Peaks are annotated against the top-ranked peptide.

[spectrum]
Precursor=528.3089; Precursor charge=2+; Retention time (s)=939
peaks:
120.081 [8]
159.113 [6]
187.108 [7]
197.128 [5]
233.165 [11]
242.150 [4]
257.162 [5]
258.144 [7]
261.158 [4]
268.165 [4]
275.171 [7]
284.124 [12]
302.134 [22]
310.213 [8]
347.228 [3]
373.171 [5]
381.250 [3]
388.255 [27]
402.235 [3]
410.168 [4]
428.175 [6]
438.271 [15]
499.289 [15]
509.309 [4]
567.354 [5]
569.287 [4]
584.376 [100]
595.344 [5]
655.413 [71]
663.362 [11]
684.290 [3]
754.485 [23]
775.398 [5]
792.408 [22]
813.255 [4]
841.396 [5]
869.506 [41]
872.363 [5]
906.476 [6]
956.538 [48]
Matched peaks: y2 = 275.171 | y3 = 388.255 | y5 = 584.376 | y6 = 655.413 | y7 = 754.485 | y8 = 869.506 | y9 = 956.538 | b2 = 187.108 | b3 = 302.134 | b6 = 569.287 | y2-18 = 257.162 | y2-17 = 258.144 | y5-17 = 567.354 | b3-18 = 284.124 | a2 = 159.113 | internal PV = 197.128 | internal LQ = 242.150 | internal VAP = 268.165 | internal PVL = 310.213 | internal SDVA = 373.171 | internal APVL = 381.250 | internal PVLQ = 438.271
Candidate: VSDVAPVLQK (prob. 99%)
Modifications: none
Molecular formula: C47H82N12O15
Calculated monoisotopic mass: 1054.6023 Da
Precursor mass error: +0.9 ppm
Cleavages seen: 8 of 9
From protein: Peptidase M24 domain-containing protein (PPAR00522_LOCUS16240, A0A7S0V915)
Protein positions: 163-172
Measured neutral mass: 1054.603 Da
Order not fixed by the main ion series: Q9-K10

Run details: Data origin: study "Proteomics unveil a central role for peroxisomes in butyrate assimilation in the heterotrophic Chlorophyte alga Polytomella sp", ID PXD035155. Organism of origin: Polytomella sp. SAG 198.80. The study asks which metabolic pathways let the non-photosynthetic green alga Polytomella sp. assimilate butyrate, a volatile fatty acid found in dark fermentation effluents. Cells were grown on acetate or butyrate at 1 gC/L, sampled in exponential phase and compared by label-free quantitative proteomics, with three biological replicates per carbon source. Experimental condition: strain: SAG 198.80; material: cells; medium: HBP medium with butyrate (1 gC/L); time: exponential growth phase. Proteins were digested with trypsin. Acquired on Q Exactive HF.